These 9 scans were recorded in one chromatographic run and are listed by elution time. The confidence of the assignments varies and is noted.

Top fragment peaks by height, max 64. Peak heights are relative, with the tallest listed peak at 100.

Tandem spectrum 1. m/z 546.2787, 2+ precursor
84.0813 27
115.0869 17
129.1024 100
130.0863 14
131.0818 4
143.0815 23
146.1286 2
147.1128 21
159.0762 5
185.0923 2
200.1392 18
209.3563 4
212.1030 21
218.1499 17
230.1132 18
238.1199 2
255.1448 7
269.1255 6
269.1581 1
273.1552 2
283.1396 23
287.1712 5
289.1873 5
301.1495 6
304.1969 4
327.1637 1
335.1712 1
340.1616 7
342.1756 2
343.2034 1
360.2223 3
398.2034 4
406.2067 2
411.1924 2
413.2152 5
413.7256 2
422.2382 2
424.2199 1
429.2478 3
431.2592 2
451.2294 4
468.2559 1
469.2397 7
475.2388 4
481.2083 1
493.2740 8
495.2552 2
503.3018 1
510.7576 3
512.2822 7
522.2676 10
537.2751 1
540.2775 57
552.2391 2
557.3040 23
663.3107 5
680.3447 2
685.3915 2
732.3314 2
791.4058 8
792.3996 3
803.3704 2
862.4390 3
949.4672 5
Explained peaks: 147.1128: y1 | 218.1499: y2 | 289.1873: y3 | 360.2223: y4 | 283.1396: b3 | 340.1616: b4 | 732.3314: b8 | 803.3704: b9 | 129.1024: y1-18 | 130.0863: y1-17 | 200.1392: y2-18 | 791.4058: y9-18 | 255.1448: a3 | 537.2751: p-18(2+) | 212.1030: internal-GPG | 230.1132: internal-TGA | 84.0813: imm K-17
ID: [Carbamidomethyl]-AGPGTGAYAAAK - 0.70

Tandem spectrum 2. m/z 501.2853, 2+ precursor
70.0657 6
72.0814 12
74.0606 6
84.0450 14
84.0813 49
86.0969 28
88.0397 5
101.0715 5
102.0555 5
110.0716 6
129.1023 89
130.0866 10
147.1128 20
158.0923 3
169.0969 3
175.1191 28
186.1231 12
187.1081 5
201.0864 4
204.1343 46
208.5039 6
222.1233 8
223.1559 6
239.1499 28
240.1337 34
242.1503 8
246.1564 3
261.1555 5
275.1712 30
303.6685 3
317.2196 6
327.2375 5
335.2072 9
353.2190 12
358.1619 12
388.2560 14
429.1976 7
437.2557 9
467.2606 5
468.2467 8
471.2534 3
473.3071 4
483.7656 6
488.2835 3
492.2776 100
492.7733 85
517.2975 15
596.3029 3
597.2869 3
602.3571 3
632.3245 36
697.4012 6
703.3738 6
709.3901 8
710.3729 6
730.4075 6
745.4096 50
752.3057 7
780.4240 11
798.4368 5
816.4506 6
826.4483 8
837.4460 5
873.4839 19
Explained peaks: no ion series assigned
ID: no reliable match

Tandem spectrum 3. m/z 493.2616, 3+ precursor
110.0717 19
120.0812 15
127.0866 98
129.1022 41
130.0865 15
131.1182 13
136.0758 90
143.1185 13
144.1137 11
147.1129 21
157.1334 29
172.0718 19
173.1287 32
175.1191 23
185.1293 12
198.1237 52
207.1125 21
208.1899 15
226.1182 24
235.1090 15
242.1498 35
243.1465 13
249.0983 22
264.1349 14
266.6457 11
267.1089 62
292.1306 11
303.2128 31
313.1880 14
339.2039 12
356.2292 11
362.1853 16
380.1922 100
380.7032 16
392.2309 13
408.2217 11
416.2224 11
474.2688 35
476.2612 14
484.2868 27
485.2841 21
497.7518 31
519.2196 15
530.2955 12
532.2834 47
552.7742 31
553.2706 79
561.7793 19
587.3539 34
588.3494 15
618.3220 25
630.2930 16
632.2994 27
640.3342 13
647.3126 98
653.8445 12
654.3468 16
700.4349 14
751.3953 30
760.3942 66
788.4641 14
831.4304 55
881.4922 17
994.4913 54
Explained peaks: 147.1129: y1 | 303.2128: y2 | 532.2834: y4 | 266.6457: y4(2+) | 647.3126: y5 | 760.3942: y6 | 380.7032: y6(2+) | 831.4304: y7 | 416.2224: y7(2+) | 994.4913: y8 | 497.7518: y8(2+) | 561.7793: y9(2+) | 618.3220: y10(2+) | 653.8445: y11(2+) | 243.1465: b2 | 356.2292: b3 | 484.2868: b4 | 129.1022: y1-18 | 130.0865: y1-17 | 630.2930: y5-17 | 552.7742: y9-18(2+) | 553.2706: y9-17(2+) | 226.1182: b2-17 | 339.2039: b3-17 | 144.1137: a1 | 157.1334: internal-AI-28 | 185.1293: internal-AI | 207.1125: internal-YA-28 | 235.1090: internal-YA | 242.1498: internal-IQ | 264.1349: internal-QY-28 | 292.1306: internal-QY | 313.1880: internal-AIQ | 136.0758: imm Y | 654.3468: y11(2+) iso1
ID: K[Carbamyl]AIQYAIDNDRK - 0.60; alternatively [Carbamyl]-KAIQYAIDNDRK - 0.30

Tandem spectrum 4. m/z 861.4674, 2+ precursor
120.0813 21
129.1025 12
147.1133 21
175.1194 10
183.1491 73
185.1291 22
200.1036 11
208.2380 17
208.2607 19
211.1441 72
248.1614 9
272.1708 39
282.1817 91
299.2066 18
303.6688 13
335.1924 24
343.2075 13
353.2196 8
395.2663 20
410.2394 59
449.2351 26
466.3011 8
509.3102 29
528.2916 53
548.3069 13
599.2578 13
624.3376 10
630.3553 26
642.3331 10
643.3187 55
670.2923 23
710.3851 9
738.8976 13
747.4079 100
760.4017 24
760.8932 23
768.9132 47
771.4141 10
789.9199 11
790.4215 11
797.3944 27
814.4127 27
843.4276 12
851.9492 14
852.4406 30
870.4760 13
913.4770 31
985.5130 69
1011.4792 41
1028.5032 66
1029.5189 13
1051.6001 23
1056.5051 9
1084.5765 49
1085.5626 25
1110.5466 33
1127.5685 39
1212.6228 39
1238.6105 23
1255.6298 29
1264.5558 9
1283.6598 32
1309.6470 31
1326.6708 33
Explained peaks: 147.1133: y1 | 248.1614: y2 | 335.1924: y3 | 449.2351: y4 | 548.3069: y5 | 1051.6001: y9 | 630.3553: y11(2+) | 789.9199: y14(2+) | 599.2578: b6 | 670.2923: b7 | 129.1025: y1-18 | 1056.5051: b10-18 | 1255.6298: b12-17 | 851.9492: p-18(2+) | 852.4406: p-17(2+) | 120.0813: imm F | 790.4215: y14(2+) iso1
ID: AAFGDHAYKLVVNSTK selected as M+1 - 0.90
Formula: C78H121N21O23
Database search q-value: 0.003

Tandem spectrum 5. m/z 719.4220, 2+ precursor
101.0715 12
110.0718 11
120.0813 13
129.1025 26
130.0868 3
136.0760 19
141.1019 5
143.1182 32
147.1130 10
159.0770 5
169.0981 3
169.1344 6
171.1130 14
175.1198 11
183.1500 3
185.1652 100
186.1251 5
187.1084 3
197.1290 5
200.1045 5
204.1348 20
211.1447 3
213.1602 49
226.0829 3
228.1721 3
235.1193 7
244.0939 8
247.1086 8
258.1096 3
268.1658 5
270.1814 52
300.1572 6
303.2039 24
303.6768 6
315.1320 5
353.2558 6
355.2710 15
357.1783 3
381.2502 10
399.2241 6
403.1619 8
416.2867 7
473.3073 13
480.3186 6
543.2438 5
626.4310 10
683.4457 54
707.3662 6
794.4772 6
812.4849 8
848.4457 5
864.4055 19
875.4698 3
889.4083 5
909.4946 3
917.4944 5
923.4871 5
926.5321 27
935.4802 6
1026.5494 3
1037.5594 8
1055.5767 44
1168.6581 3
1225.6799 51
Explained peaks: no ion series assigned
ID: none found

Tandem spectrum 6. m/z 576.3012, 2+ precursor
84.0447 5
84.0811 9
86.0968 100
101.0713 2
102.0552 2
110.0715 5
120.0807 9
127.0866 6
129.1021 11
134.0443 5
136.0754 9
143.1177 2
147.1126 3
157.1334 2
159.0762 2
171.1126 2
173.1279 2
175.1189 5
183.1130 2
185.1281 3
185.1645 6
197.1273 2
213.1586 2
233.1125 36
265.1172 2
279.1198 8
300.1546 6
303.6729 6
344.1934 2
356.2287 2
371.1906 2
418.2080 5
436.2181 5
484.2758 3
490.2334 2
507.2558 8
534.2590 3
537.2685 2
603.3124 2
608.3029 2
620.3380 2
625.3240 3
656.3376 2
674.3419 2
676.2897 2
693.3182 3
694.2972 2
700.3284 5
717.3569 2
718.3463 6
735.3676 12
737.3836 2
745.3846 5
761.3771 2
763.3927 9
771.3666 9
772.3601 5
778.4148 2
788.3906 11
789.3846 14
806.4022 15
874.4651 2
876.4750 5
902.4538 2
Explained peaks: 134.0443: y1 | 233.1125: y2 | 265.1172: b2 | 436.2181: b3 | 507.2558: b4 | 620.3380: b5 | 735.3676: b6 | 806.4022: b7 | 418.2080: b3-18 | 490.2334: b4-17 | 603.3124: b5-17 | 717.3569: b6-18 | 788.3906: b7-18 | 902.4538: b8-17 | 157.1334: internal-AL-28 | 185.1281: internal-AL | 185.1645: internal-LV-28 | 213.1586: internal-LV | 300.1546: internal-ALD | 344.1934: internal-TK[Carbamyl]A | 356.2287: internal-K[Carbamyl]AL | 371.1906: internal-ALDA | 86.0968: imm L/I | 136.0754: imm Y
ID: YTK[Carbamyl]ALDALVD - 0.90
Formula: C51H82N12O18
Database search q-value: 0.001
Protein match: Rubrerythrin (BGV66_16430, A0A108NGF1)
Location: 131-140

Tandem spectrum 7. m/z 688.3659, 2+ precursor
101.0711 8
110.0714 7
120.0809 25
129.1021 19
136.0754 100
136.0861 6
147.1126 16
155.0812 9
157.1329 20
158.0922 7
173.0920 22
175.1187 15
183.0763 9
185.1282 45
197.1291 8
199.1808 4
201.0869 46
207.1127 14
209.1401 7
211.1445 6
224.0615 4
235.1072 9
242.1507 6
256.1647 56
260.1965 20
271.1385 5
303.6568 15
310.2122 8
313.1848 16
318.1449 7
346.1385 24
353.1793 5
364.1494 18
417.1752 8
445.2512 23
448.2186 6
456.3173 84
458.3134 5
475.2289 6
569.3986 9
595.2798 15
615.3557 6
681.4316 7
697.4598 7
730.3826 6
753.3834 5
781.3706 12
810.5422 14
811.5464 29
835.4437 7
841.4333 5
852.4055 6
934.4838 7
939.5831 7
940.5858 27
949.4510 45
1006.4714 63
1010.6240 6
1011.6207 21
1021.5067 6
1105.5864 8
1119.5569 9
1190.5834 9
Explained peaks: 175.1187: y1 | 448.2186: y4 | 595.2798: y5 | 852.4055: y7 | 949.4510: y8 | 475.2289: y8(2+) | 1006.4714: y9 | 1119.5569: y10 | 1190.5834: y11 | 185.1282: b2 | 256.1647: b3 | 158.0922: y1-17 | 157.1329: a2 | 242.1507: internal-ALG | 313.1848: internal-AALG | 120.0809: imm F
ID: IAALGPAWFSGER selected as M+1 - 0.99
Formula: C64H95N17O17
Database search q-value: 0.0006

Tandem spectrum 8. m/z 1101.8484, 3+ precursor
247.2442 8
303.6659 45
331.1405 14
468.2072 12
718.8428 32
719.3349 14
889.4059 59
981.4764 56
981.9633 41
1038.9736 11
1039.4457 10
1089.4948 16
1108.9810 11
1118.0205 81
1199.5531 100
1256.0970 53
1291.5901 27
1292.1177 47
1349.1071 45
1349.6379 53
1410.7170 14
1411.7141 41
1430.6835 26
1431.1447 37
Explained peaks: 718.8428: y13(2+) | 889.4059: y16(2+) | 981.4764: y18(2+) | 1038.9736: y19(2+) | 1089.4948: y20(2+) | 1118.0205: y21(2+) | 1199.5531: y22(2+) | 1256.0970: y23(2+) | 1291.5901: y24(2+) | 1349.1071: y25(2+) | 331.1405: b3
ID: WGSLYDALYGTDALPEDGGAE[Carbamidomethyl]RTSAYNPTR - 0.30

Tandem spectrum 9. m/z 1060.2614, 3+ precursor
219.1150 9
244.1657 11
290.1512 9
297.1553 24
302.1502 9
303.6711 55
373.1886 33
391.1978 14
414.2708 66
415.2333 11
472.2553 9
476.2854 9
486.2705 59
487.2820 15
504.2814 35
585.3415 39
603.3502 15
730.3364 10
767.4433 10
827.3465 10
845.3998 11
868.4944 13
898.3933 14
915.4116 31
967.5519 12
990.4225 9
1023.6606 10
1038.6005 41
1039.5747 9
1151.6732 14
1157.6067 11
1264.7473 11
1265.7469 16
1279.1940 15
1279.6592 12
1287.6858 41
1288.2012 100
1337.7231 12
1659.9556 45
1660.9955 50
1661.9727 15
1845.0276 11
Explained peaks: 1659.9556: y16 | 1845.0276: y18 | 1287.6858: y24(2+) | 219.1150: b2 | 290.1512: b3 | 391.1978: b4 | 504.2814: b5 | 603.3502: b6 | 1279.1940: y24-17(2+) | 373.1886: b4-18 | 486.2705: b5-18 | 585.3415: b6-18 | 476.2854: a5
ID: AFATLVPFNQGWNAPAPVLIAVTAHTLTQK selected as M+2 - 0.40; alternatively AFATLVPFN[Deamidated]QGWNAPAPVLIAVTAHTLTQK selected as M+1 - 0.05; alternatively AFATLVPFNQGWN[Deamidated]APAPVLIAVTAHTLTQK selected as M+1 - 0.05

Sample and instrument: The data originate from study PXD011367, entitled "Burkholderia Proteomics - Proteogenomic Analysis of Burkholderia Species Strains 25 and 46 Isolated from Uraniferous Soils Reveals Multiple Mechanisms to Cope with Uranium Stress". Taxon: Burkholderia sp. H5.7(2011). Two Burkholderia strains isolated from uranium-contaminated soil were grown in microcosms with or without uranyl nitrate to study how they cope with uranium stress. Cell proteomes from treated and untreated cultures at day 1, the time of maximum uranium depletion, were compared by label-free shotgun proteomics alongside genome sequencing. Conditions of this sample: strain: SRS-46; genome: SAMN08567954; material: cells; treatment: uranyl nitrate; dose: 1000 µM uranium; time: 1 day; medium: 4 M medium with 0.04% yeast extract. The proteins underwent trypsin digestion. Spectrometer: Q Exactive.